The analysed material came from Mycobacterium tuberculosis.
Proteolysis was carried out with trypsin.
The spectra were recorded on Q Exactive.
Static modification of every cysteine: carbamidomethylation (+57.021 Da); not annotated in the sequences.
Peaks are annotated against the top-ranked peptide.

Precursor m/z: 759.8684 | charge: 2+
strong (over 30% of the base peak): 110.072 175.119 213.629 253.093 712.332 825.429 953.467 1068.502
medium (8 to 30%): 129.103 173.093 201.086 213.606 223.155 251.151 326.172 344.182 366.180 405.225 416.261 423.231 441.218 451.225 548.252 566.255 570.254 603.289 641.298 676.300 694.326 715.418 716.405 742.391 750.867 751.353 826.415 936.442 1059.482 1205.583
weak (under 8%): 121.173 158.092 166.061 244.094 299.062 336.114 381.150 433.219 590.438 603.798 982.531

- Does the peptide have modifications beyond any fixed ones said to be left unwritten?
  None to report.

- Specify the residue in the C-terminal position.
  Arginine (R).

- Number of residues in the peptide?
  It has 13 residues.

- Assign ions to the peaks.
  y1 at 175.119 | y3 at 441.218 | y4 at 570.254 | y5 at 641.298 | y6 at 712.332 | y7 at 825.429 | y8 at 953.467 | y9 at 1068.502 | y10 at 1205.583 | y10^2+ at 603.289 | b2 at 201.086 | b4 at 451.225 | b5 at 566.255 | b6 at 694.326 | y1-17 at 158.092 | y8-17 at 936.442 | b4-18 at 433.219 | b5-18 at 548.252 | b6-18 at 676.300 | a2 at 173.093 | a4 at 423.231 | precursor-18^2+ at 750.867 | precursor-17^2+ at 751.353 | internal LH-28 at 223.155 | internal DQ at 244.094 | internal LH at 251.151 | internal HD at 253.093 | internal HDQ at 381.150 | H immonium at 110.072

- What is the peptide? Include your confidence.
  EALHDQLAAEHER
Probability: 99%

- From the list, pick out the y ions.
  y1, y3, y4, y5, y6, y7, y8, y9 and y10.

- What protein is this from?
  Biotin-dependent acetyl-/propionyl-coenzyme A carboxylase beta6 subunit (accD6, P9WQH5), residues 415 to 427.

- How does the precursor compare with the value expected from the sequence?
  The theoretical m/z is 759.8684, which gives an error of 0.0 ppm.